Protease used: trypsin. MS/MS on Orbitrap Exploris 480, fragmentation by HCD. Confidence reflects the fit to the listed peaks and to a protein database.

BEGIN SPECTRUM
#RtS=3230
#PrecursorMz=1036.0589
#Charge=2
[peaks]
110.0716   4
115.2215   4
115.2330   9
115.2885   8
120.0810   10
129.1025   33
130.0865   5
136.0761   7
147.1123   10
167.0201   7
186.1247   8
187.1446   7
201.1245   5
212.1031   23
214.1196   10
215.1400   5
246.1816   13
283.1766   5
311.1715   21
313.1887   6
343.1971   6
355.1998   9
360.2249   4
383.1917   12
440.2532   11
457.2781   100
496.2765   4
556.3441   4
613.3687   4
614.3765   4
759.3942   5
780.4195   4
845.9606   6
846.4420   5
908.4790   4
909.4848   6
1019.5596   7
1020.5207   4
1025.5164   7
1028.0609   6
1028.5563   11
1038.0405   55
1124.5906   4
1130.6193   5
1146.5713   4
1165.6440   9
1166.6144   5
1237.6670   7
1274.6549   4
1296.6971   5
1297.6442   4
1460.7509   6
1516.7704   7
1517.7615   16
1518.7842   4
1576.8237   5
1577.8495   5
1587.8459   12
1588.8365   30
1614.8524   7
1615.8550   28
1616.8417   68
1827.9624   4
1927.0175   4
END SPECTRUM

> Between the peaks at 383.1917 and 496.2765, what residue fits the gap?
Peak-to-peak difference 113.0848; matches leucine or isoleucine (L/I), residue mass 113.0841.

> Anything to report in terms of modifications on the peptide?
Yes. On the peptide: cyclisation to pyroglutamate on the N-terminus.

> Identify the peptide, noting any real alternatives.
#1 (pyro)-QSAIIGNILRDMYGVPNVK (confidence 99%)

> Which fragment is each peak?
y1-18	129.1025
y1-17	130.0865
Imm-Y	136.0761
y1	147.1123
y2	246.1816
int(VPN)	311.1715
y3-17	343.1971
a4	355.1998
y3	360.2249
b4	383.1917
y4-17	440.2532
y4	457.2781
b5	496.2765
y5	556.3441
y6	613.3687
y7-17	759.3942
b8	780.4195
y11-17	1274.6549
y13	1518.7842
b15	1614.8524

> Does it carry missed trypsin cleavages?
Yes, 1; the enzyme did not cut after R10.